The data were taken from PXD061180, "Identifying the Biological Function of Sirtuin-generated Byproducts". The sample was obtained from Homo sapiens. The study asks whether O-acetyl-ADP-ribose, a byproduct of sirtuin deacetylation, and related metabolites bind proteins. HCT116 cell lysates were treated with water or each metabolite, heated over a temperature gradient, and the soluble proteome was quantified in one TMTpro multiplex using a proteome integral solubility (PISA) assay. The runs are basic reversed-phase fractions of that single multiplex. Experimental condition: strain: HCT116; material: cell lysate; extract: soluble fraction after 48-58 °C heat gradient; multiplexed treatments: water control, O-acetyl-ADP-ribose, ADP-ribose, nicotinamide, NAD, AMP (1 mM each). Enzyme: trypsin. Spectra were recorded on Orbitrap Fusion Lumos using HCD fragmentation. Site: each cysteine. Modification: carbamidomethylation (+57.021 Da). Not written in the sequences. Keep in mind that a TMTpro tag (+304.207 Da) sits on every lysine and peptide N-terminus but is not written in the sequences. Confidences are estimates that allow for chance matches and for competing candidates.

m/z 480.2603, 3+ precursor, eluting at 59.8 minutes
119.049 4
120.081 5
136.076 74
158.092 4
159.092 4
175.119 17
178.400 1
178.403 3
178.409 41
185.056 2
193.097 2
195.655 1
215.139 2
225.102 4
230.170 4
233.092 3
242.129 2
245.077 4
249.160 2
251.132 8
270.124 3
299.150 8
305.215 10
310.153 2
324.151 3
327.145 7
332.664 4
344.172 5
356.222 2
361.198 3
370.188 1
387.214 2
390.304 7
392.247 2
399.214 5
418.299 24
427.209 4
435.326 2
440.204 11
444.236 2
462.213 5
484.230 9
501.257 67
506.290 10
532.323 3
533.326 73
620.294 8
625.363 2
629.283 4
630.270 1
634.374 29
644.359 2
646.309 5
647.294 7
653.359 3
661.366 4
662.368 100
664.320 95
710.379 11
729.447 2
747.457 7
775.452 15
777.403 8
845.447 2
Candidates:
1) LDELYGT[-18.0106]WR, 90%
Calculated mass: 1437.7577 Da | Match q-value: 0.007 | Species: Homo sapiens | Observed mass: 1437.759 Da | Residues the ladder does not order: none
Explained peaks:
119.049 4 ?
120.081 5 ?
136.076 74 Imm-Y
158.092 4 y(1)-NH3
159.092 4 Imm-W
175.119 17 y(1)
178.400 1 ?
178.403 3 ?
178.409 41 ?
185.056 2 ?
193.097 2 ?
195.655 1 ?
215.139 2 ?
225.102 4 ?
230.170 4 ?
233.092 3 ?
242.129 2 y(4)-H2O(2+)
245.077 4 internal DE
249.160 2 ?
251.132 8 y(4)(2+)
270.124 3 internal T[-18.0106]W
299.150 8 ?
305.215 10 cleaved tag
310.153 2 ?
324.151 3 y(5)-NH3(2+)
327.145 7 internal GT[-18.0106]W
332.664 4 y(5)(2+)
344.172 5 y(2)-NH3
356.222 2 ?
361.198 3 y(2)
370.188 1 ?
387.214 2 ?
390.304 7 a(1)
392.247 2 ?
399.214 5 ?
418.299 24 b(1)
427.209 4 y(3)-NH3
435.326 2 ?
440.204 11 ?
444.236 2 y(3)
462.213 5 ?
484.230 9 y(4)-NH3
501.257 67 y(4)
506.290 10 ?
532.323 3 ?
533.326 73 b(2)
620.294 8 ?
625.363 2 ?
629.283 4 ?
630.270 1 ?
634.374 29 a(3)
644.359 2 b(3)-H2O
646.309 5 y(5)-H2O
647.294 7 y(5)-NH3
653.359 3 ?
661.366 4 ?
662.368 100 b(3)
664.320 95 y(5)
710.379 11 ?
729.447 2 ?
747.457 7 a(4)
775.452 15 b(4)
777.403 8 y(6)
845.447 2 ?